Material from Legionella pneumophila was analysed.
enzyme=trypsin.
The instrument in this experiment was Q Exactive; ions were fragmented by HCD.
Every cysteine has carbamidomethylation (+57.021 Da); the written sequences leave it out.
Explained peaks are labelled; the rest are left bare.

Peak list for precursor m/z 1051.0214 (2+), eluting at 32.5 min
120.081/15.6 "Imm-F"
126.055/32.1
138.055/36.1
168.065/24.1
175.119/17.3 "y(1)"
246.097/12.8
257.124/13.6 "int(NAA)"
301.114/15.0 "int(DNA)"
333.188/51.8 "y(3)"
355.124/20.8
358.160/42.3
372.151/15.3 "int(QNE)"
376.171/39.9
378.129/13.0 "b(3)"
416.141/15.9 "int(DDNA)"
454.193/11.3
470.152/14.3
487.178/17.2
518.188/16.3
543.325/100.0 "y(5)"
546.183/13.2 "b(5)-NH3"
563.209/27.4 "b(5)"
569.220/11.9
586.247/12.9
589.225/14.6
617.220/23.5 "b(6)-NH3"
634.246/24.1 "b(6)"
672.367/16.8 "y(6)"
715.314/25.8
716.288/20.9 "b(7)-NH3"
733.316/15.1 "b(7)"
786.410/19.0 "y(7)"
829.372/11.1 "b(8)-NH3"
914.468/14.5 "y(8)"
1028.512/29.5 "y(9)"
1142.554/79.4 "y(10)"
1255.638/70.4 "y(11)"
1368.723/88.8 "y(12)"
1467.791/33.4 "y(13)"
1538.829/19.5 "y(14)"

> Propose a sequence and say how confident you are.
FDDNAAVLLNNQNEPIGTR
Estimated confidence: 0.99

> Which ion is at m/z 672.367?
Identity of m/z 672.367: y(6) - the last 6 residues (EPIGTR), charge 1+.

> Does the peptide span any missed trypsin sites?
There are none.

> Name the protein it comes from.
Large ribosomal subunit protein uL14 (rplN, Q5ZYN3), residues 79 to 97.

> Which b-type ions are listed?
b3, b5, b6 and b7.